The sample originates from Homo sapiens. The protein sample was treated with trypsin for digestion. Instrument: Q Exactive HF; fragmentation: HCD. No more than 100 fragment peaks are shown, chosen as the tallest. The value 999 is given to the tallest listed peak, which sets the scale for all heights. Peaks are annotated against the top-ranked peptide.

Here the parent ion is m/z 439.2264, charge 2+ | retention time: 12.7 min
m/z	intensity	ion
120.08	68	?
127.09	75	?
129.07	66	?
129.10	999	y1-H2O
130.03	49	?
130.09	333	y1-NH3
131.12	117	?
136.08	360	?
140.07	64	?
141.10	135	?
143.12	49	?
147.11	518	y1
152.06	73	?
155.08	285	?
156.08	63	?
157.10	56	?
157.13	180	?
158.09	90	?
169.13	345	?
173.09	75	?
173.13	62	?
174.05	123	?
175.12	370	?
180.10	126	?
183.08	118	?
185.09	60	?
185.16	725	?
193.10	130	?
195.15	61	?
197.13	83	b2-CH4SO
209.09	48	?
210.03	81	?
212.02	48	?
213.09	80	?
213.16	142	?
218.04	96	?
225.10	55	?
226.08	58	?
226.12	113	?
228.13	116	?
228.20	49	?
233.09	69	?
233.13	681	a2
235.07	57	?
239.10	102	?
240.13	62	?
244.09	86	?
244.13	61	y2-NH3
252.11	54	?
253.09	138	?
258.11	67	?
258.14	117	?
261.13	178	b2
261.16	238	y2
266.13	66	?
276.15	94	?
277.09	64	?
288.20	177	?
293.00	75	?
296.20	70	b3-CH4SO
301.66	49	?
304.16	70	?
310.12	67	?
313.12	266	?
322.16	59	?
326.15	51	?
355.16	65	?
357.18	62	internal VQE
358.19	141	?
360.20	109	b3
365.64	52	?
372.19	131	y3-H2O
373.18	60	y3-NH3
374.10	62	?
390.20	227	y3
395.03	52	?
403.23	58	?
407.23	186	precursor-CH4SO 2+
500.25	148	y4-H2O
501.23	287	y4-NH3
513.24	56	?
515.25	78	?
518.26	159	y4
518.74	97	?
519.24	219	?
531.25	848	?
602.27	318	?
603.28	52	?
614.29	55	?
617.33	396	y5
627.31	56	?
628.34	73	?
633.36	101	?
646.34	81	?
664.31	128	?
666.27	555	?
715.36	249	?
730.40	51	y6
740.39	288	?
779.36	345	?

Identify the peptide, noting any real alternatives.
M[+15.9949]IVQENK - 0.99

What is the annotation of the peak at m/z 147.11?
That peak, m/z 147.11, is y1: the last residue (K), charge 1+.

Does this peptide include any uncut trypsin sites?
There are none.